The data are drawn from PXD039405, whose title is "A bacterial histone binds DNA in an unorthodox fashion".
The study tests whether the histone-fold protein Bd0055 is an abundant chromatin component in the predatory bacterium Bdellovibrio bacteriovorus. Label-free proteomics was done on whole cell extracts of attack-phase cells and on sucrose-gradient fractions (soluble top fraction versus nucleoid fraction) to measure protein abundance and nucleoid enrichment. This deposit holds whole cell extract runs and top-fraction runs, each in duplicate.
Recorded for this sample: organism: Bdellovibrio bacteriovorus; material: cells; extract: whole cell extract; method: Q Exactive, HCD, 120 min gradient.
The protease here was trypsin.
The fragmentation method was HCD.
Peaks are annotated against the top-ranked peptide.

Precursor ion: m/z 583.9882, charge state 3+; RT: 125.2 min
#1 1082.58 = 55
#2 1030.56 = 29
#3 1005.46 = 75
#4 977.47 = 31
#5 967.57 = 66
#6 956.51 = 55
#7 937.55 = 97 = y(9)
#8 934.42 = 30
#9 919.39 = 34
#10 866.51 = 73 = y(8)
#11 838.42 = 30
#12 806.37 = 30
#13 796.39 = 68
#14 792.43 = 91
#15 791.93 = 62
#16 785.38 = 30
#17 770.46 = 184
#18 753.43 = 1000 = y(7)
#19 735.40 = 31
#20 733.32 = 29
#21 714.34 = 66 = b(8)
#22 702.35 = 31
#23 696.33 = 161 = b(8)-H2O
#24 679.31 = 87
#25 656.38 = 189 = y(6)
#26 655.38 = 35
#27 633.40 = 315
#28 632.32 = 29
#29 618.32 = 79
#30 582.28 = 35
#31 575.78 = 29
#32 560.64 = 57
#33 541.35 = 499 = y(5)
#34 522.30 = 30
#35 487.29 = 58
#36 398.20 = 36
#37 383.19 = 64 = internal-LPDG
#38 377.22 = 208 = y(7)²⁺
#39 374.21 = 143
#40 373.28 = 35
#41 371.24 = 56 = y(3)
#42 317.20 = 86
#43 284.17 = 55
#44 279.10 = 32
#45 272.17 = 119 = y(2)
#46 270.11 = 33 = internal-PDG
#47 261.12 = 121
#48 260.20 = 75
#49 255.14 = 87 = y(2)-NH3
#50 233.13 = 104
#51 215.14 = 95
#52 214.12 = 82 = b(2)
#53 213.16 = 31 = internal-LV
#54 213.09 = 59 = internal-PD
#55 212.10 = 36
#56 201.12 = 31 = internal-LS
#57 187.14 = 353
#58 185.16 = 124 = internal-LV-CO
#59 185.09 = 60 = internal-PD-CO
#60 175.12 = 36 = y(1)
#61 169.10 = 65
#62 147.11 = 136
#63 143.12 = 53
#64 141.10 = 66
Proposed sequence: VNAGGDLSVALPDGLVPR - 0.99
Modified residues: none | Matched intensity: 49% | Cleavages seen: 10 of 17 | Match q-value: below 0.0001 | Protein's organism: Bdellovibrio bacteriovorus | Measured neutral mass: 1748.943 Da | Residues the ladder does not order: V1-N2, A3-S8, G14-L15